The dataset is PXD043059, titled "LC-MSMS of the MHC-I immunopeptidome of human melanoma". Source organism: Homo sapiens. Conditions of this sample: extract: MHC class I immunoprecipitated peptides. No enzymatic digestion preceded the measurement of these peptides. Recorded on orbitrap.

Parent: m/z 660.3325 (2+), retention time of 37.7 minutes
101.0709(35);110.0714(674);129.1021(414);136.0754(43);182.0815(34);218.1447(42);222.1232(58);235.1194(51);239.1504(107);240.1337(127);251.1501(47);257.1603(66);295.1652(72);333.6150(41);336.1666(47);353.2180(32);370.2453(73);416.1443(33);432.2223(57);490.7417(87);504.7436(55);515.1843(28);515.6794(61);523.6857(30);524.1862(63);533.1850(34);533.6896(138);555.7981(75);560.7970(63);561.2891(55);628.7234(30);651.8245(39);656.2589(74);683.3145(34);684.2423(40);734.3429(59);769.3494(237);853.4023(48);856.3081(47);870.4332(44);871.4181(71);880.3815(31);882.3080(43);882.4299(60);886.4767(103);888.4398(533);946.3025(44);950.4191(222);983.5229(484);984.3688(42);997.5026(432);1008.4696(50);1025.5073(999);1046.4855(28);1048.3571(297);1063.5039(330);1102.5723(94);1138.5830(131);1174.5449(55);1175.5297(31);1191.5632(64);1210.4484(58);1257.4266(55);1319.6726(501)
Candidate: KQISESTNHIY
Estimated confidence: 0.99
Calculated monoisotopic mass: 1318.6517 Da | Error: -1.0 ppm | Explained intensity: 55% | Cleavages seen: 7 of 10 | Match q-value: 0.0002 | Organism: Homo sapiens | Precursor neutral mass: 1318.650 Da | Stretches of unproven order: S4-E5, S6-N8
Annotated peaks: 1025.5073 is b(9); 110.0714 is imm(H); 888.4398 is b(8); 997.5026 is a(9); 1063.5039 is y(9); 950.4191 is y(8); 1138.5830 is b(10); 240.1337 is b(2)-NH3; 239.1504 is b(2)-H2O; 370.2453 is b(3); 295.1652 is y(2); 871.4181 is b(8)-NH3; 257.1603 is b(2); 1191.5632 is y(10); 734.3429 is y(6); 432.2223 is y(3); 504.7436 is b(9)-NH3 2+; 1174.5449 is y(10)-NH3; 1008.4696 is b(9)-NH3; 251.1501 is internal-HI; 870.4332 is b(8)-H2O; 136.0754 is imm(Y); 651.8245 is precursor-NH3 2+; 101.0709 is imm(Q); 182.0815 is y(1); 353.2180 is b(3)-NH3; 1046.4855 is y(9)-NH3